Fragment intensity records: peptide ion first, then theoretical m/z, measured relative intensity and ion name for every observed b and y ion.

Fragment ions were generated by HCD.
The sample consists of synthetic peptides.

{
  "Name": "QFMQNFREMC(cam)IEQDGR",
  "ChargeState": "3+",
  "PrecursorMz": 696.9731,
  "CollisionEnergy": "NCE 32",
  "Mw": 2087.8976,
  "moz": [907.393, 232.140, 777.843, 841.872, 604.269, 720.822, 980.927, 717.353, 877.383, 475.226, 276.134, 1008.424, 647.287, 175.119, 407.175, 347.167, 1137.466],
  "int": [100, 63, 53, 49, 34, 25, 22, 21, 21, 18, 14, 11, 10, 8, 8, 5, 3],
  "ion": ["y14++", "y2", "y12++", "y13++", "y5", "y11++", "y15++", "y6", "y7", "y4", "b2", "y8", "y10++", "y1", "b3", "y3", "y9"]
}

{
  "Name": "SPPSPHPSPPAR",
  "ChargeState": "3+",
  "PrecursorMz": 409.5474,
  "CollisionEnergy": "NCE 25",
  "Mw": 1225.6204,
  "moz": [521.775, 624.346, 429.733, 185.092, 381.206, 312.677, 440.262, 473.249, 220.634, 570.301, 527.294, 603.289, 282.145, 350.674, 761.405, 858.458, 175.119],
  "int": [100, 35, 28, 22, 12, 11, 10, 7, 4, 4, 3, 3, 2, 2, 2, 2, 1],
  "ion": ["y10++", "y6", "y8++", "b2", "y7++", "y6++", "y4", "y9++", "y4++", "y11++", "y5", "b6", "b3", "b7++", "y7", "y8", "y1"]
}

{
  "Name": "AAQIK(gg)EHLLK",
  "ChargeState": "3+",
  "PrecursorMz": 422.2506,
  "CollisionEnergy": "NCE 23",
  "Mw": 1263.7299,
  "moz": [497.806, 561.835, 597.354, 143.081, 441.264, 271.140, 881.520, 147.113, 639.382, 260.197, 384.224, 510.340, 373.281, 559.819, 994.604, 255.674, 320.195, 446.735, 503.277],
  "int": [100, 93, 74, 51, 34, 20, 12, 11, 11, 9, 7, 7, 6, 4, 4, 2, 2, 2, 2],
  "ion": ["y7++", "y8++", "y9++", "b2", "y6++", "b3", "y6", "y1", "y5", "y2", "b4", "y4", "y3", "b9++", "y7", "y4++", "y5++", "b7++", "b8++"]
}

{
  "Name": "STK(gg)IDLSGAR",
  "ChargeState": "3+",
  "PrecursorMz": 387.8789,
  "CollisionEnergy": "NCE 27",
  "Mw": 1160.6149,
  "moz": [390.210, 303.178, 618.321, 503.294, 431.225, 659.336, 175.119, 189.087, 487.275, 195.608, 731.405, 246.156, 544.309, 330.172, 252.150, 537.799],
  "int": [100, 46, 26, 25, 14, 13, 11, 8, 8, 6, 6, 5, 5, 2, 1, 1],
  "ion": ["y4", "y3", "y6", "y5", "b3", "b5", "y1", "b2", "y8++", "y4++", "y7", "y2", "b4", "b5++", "y5++", "y9++"]
}

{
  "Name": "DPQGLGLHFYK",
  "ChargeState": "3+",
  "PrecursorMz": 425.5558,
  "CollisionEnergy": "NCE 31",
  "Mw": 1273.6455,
  "moz": [467.761, 764.409, 382.708, 457.245, 594.303, 147.113, 297.655, 310.176, 213.087, 439.250, 531.790, 934.515, 354.197, 707.388, 341.146, 877.493, 398.167, 409.711, 568.273, 580.317, 818.416],
  "int": [100, 100, 80, 78, 75, 63, 52, 47, 37, 32, 18, 18, 17, 17, 12, 12, 7, 7, 5, 5, 3],
  "ion": ["y8++", "y6", "y6++", "y3", "y4", "y1", "y4++", "y2", "b2", "y7++", "y9++", "y8", "y5++", "y5", "b3", "y7", "b4", "b8++", "b6", "y10++", "b8"]
}

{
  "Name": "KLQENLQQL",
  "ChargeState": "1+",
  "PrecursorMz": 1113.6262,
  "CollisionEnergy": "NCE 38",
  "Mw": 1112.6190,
  "moz": [499.287, 370.245, 726.414, 242.186, 613.330, 854.473, 388.219, 132.102],
  "int": [100, 84, 61, 49, 39, 36, 16, 10],
  "ion": ["b4", "b3", "b6", "b2", "b5", "b7", "y3", "y1"]
}

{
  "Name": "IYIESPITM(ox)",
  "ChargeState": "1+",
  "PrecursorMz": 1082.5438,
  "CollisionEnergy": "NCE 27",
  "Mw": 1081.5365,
  "moz": [477.238, 564.270, 267.101, 277.155, 703.366, 816.450, 606.313, 390.239, 519.281, 693.312, 806.396, 917.498, 166.053, 380.185],
  "int": [100, 31, 30, 10, 10, 7, 6, 4, 4, 3, 3, 3, 2, 2],
  "ion": ["y4", "y5", "y2", "b2", "b6", "b7", "b5", "b3", "b4", "y6", "y7", "b8", "y1", "y3"]
}

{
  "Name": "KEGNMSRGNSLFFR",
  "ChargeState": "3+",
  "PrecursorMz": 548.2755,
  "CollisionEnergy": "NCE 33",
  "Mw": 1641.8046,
  "moz": [757.862, 693.341, 175.119, 542.288, 469.256, 607.809, 664.830, 840.436, 258.145, 322.187, 531.243, 582.340, 587.785, 661.320, 669.372],
  "int": [100, 81, 20, 9, 6, 6, 6, 5, 3, 3, 2, 2, 2, 2, 2],
  "ion": ["y13++", "y12++", "y1", "y9++", "y3", "y10++", "y11++", "y7", "b2", "y2", "b10++", "y4", "b11++", "b12++", "y5"]
}

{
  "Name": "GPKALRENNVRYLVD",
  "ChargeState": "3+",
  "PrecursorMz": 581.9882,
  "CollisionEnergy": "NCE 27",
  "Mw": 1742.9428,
  "moz": [731.394, 795.442, 756.426, 695.875, 805.960, 134.045, 155.081, 233.113, 283.176, 354.214, 639.333, 665.362, 490.767, 540.301, 699.884, 312.203, 376.724, 618.352, 764.430, 433.746],
  "int": [100, 62, 34, 32, 28, 20, 20, 12, 10, 9, 8, 7, 5, 4, 4, 3, 3, 3, 3, 2],
  "ion": ["y12++", "y13++", "b13++", "y11++", "b14++", "y1", "b2", "y2", "b3", "b4", "y10++", "y5", "b9++", "b10++", "b12++", "b6++", "b7++", "b11++", "y6", "b8++"]
}

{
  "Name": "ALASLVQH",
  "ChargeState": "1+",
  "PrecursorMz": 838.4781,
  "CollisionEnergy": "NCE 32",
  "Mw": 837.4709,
  "moz": [156.077, 284.135, 343.198, 383.204, 456.282, 555.350, 185.128, 256.166, 583.320, 654.357, 496.288, 683.409, 767.441],
  "int": [100, 83, 73, 71, 71, 41, 33, 30, 29, 26, 15, 9, 5],
  "ion": ["y1", "y2", "b4", "y3", "b5", "b6", "b2", "b3", "y5", "y6", "y4", "b7", "y7"]
}

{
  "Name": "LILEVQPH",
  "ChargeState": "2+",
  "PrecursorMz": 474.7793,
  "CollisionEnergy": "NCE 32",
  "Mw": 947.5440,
  "moz": [253.130, 722.383, 227.175, 609.299, 156.077, 480.257, 381.188, 835.467, 340.259, 361.695],
  "int": [100, 39, 27, 17, 14, 13, 5, 3, 2, 2],
  "ion": ["y2", "y6", "b2", "y5", "y1", "y4", "y3", "y7", "b3", "y6++"]
}